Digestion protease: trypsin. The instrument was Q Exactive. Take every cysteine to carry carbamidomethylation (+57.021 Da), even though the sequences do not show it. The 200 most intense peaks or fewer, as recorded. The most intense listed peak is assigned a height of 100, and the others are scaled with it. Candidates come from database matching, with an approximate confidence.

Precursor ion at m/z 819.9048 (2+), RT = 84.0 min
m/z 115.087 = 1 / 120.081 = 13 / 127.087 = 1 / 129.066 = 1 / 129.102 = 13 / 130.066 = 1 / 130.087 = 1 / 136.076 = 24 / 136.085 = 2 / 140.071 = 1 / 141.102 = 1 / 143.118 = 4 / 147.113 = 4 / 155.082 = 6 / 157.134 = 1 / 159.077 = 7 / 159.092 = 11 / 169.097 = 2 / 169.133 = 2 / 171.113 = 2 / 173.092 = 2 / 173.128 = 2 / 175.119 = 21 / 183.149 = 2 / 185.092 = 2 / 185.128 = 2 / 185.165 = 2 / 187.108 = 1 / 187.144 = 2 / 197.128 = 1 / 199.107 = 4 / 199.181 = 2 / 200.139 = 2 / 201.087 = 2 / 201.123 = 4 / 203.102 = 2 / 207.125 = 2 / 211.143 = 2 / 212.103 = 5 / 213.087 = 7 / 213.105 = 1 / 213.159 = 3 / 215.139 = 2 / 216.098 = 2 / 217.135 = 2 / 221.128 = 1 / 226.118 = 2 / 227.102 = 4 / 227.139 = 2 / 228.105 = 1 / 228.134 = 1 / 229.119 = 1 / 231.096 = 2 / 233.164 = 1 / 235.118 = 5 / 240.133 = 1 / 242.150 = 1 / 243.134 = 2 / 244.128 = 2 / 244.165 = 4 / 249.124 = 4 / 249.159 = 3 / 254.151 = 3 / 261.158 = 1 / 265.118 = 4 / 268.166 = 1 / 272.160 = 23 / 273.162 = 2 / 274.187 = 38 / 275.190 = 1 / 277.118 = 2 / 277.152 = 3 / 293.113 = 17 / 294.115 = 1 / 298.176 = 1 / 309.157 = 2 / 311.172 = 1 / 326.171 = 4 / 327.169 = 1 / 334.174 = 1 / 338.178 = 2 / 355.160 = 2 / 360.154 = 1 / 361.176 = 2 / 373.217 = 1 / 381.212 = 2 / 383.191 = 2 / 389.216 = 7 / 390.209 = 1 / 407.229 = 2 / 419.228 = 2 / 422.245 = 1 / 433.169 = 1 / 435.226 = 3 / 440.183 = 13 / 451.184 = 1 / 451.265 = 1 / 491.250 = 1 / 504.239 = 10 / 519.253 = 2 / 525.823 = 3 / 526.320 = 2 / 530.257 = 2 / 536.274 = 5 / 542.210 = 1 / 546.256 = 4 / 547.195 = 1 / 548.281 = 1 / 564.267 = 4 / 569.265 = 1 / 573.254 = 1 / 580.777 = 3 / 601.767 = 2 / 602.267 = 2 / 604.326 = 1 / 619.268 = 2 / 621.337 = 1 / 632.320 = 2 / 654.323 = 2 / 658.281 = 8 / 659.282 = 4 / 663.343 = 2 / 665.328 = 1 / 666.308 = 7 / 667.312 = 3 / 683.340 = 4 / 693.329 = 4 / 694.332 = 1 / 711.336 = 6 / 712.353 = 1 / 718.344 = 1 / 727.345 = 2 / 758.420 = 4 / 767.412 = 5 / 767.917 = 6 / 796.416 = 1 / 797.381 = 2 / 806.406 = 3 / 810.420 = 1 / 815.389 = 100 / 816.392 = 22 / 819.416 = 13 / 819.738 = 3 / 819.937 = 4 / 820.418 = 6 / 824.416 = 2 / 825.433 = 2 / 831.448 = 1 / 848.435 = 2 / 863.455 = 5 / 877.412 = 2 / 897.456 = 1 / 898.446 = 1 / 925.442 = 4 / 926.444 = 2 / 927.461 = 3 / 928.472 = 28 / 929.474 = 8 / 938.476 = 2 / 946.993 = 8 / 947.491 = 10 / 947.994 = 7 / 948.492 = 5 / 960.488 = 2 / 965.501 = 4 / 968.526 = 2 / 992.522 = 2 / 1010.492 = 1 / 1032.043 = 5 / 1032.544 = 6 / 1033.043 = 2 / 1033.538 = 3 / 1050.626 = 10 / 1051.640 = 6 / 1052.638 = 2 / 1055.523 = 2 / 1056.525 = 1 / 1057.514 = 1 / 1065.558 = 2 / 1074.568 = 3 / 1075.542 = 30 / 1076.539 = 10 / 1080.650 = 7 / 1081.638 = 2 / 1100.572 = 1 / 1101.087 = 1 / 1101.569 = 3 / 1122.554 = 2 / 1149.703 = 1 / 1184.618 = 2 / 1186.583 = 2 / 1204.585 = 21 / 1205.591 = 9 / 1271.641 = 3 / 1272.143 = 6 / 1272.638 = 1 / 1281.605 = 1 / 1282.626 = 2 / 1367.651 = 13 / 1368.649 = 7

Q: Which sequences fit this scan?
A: TGIYEFLPVDDDVR
Probability correct: 99%

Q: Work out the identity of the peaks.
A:
* 120.081 = imm F
* 136.076 = imm Y
* 143.118 = internal GI-28
* 159.077 = b2
* 169.133 = internal PV-28
* 171.113 = internal GI
* 175.119 = y1
* 183.149 = internal LP-28
* 197.128 = internal PV
* 211.143 = internal LP
* 233.164 = internal FL-28
* 244.165 = a3
* 249.124 = internal EF-28
* 254.151 = b3-18
* 261.158 = internal FL
* 265.118 = internal YE-28
* 272.160 = b3
* 273.162 = b3 13C
* 274.187 = y2
* 275.190 = y2 13C
* 277.118 = internal EF
* 293.113 = internal YE
* 294.115 = internal YE 13C
* 334.174 = internal GIY
* 389.216 = y3
* 407.229 = a4
* 435.226 = b4
* 440.183 = internal YEF
* 504.239 = y4
* 536.274 = a5
* 542.210 = internal PVDDD
* 546.256 = b5-18
* 564.267 = b5
* 619.268 = y5
* 683.340 = a6
* 693.329 = b6-18
* 694.332 = b6-18 13C
* 711.336 = b6
* 718.344 = y6
* 797.381 = y7-18
* 806.406 = b7-18
* 815.389 = y7
* 816.392 = y7 13C
* 824.416 = b7
* 928.472 = y8
* 929.474 = y8 13C
* 1075.542 = y9
* 1076.539 = y9 13C
* 1186.583 = y10-18
* 1204.585 = y10
* 1205.591 = y10 13C
* 1367.651 = y11
* 1368.649 = y11 13C
Apparently also in the isolation window: ETLMLDKLETPEQSIM(+15.99)EIYR/3 at m/z 819.07, with b2 231.096, y3 451.265, y5 727.345, y7 927.461, y8 1055.523